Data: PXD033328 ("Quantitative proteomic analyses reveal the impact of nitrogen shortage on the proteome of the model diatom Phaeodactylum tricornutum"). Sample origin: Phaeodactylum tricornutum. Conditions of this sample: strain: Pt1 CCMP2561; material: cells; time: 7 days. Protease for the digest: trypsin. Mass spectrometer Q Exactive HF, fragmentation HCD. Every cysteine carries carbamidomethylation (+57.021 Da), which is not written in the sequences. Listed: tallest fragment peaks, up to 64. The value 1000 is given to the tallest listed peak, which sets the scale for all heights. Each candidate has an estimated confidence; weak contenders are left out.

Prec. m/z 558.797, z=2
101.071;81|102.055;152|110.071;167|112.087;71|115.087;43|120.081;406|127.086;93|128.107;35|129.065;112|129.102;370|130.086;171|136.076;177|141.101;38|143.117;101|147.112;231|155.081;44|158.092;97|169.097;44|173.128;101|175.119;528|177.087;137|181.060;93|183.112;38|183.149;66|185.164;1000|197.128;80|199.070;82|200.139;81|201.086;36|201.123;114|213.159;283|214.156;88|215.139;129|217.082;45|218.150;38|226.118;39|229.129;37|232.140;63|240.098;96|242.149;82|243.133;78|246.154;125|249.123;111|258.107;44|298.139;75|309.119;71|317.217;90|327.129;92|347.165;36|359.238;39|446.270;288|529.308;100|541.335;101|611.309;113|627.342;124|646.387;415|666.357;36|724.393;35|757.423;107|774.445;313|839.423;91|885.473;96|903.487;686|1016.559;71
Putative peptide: KGNVVEIAESA
Assignment confidence: 60%
What each peak is: imm E = 102.055, b2-NH3+ = 169.097, y2+ = 177.087, b6+ = 627.342
Probably mixed in: VIEQSLSIAR (2+, m/z 558.32): y1+ = 175.119, b2+ = 213.159, y2+ = 246.154, y3+ = 359.238, y4+ = 446.270, y6+ = 646.387, y7+ = 774.445, y8+ = 903.487